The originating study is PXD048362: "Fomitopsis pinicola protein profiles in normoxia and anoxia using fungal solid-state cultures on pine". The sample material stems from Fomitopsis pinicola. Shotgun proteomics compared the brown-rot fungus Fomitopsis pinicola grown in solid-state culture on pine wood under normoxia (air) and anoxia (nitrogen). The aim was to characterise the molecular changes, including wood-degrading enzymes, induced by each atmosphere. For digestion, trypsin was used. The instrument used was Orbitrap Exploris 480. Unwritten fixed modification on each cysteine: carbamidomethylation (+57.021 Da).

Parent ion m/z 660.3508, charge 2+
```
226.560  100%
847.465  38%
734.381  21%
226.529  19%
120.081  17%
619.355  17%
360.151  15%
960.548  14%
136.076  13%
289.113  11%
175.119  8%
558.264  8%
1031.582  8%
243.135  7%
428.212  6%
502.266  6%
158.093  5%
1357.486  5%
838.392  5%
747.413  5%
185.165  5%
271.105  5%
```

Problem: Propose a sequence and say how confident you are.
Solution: SSNAILDFTVPR [99%]

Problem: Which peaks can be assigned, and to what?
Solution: 175.12 -> y(1)+; 619.36 -> y(5)+; 734.38 -> y(6)+; 847.47 -> y(7)+; 960.55 -> y(8)+; 1031.58 -> y(9)+; 289.11 -> b(3)+; 360.15 -> b(4)+; 158.09 -> y(1)-NH3+; 271.11 -> b(3)-H2O+; 120.08 -> Imm-F

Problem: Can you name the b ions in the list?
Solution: b3 and b4.

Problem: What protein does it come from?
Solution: Mitochondrial distribution and morphology protein 10 (MDM10, S8FWX5, Fomitopsis schrenkii), residues 30 to 41.

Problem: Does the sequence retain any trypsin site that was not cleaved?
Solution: Zero.

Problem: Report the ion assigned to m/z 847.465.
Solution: m/z 847.465 = y(7)+; the last 7 residues (LDFTVPR), charge 1+.